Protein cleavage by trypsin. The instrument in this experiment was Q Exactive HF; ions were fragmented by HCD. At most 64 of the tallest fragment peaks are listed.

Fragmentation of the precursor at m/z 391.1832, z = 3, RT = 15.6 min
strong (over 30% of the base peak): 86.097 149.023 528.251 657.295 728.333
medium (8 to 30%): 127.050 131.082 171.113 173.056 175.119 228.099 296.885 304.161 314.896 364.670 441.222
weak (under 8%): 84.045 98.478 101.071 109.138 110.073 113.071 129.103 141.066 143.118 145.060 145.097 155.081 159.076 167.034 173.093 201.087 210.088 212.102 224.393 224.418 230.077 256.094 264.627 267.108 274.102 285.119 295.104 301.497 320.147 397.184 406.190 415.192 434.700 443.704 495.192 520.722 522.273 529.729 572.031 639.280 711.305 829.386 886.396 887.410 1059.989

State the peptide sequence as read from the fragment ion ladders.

Since the precursor at m/z 391.1832 has charge 3+, its neutral mass is 1170.528 Da.

The y ladder begins at 19.018 (water plus a proton) and is read from the C-terminus:
y1 175.119: +156.101 = R
y2 304.161: +129.042 = E
y3 441.222: +137.061 = H
y4 528.251: +87.029 = S
y5 657.295: +129.044 = E
y6 728.333: +71.038 = A
y7 829.386: +101.053 = T
y8 886.396: +57.010 = G
The last y ion falls 285.14 short of MH+, which corresponds to a gap that fits E + R, or V + W (order open)

Putting the steps together: (285.14 Da)GTAESHER. This is not a full sequence.

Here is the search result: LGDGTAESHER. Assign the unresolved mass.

- LGD: calculated 285.132, observed 285.14
Peptide mass: 1170.527 Da (calculated).

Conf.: 0.99
Peak assignments:
175.119 → y_1 +R
304.161 → y_2 +E
441.222 → y_3 +H
528.251 → y_4 +S
264.627 → y_4 2+
657.295 → y_5 +E
728.333 → y_6 +A
364.670 → y_6 2+
829.386 → y_7 +T
415.192 → y_7 2+
886.396 → y_8 +G
443.704 → y_8 2+
529.729 → y_10 2+ +GD
171.113 → b_2 +LG
639.280 → y_5-H2O
320.147 → y_5-H2O 2+
711.305 → y_6-NH3
406.190 → y_7-H2O 2+
520.722 → y_10-H2O 2+
143.118 → a_2
131.082 → int GT-CO
141.066 → int GT-H2O
145.060 → int GD-CO
145.097 → int TA-CO
155.081 → int TA-H2O
159.076 → int GT
173.056 → int GD
173.093 → int TA
201.087 → int AE
230.077 → int GDG
256.094 → int DGT-H2O
267.108 → int HE
274.102 → int DGT
84.045 → imm E-H2O
86.097 → imm L/I
110.073 → imm H